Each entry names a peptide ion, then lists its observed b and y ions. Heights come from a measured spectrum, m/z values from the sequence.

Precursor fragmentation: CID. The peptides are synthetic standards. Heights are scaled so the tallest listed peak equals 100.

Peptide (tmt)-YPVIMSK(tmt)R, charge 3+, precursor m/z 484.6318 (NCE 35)
175.119(17) y1+
266.692(5) y2++
310.208(3) y3++
375.728(3) y4++
393.234(42) b1+
432.270(3) y5++
490.286(3) b2+
530.331(100) y7++
589.355(38) b3+
619.409(3) y3+
639.388(54) b7++
702.439(31) b4+
750.449(5) y4+
833.479(5) b5+
863.533(3) y5+
920.511(2) b6+
1059.655(3) y7+

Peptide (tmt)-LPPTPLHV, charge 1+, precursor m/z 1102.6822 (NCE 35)
343.254(1) b1+
465.282(4) y4+
566.330(2) y5+
638.407(9) b4+
663.382(2) y6+
760.435(100) y7+
848.544(7) b6+
985.603(14) b7+

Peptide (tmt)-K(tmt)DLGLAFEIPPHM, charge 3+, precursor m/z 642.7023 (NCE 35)
287.117(4) y2+
351.731(6) b2++
384.170(3) y3+
436.784(1) b4++
481.223(28) y4+
493.326(5) b5++
527.773(1) y9++
528.845(17) b6++
587.428(10) b1+
594.307(12) y5+
602.379(7) b7++
612.826(3) y11++
666.900(90) b8++
702.455(2) b2+
723.349(100) y6+
771.968(6) b10++
870.418(1) y7+
941.455(1) y8+
1056.682(1) b6+
1224.645(1) y11+

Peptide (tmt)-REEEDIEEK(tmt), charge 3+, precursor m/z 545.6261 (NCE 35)
258.161(1) b2++
322.682(7) b3++
376.276(11) y1+
386.271(1) b1+
387.203(8) b4++
444.717(100) b5++
501.259(7) b6++
505.318(22) y2+
515.314(2) b2+
565.780(16) b7++
630.301(8) b8++
634.361(15) y3+
644.357(1) b3+
747.445(35) y4+
862.472(3) y5+
888.426(2) b5+
991.515(1) y6+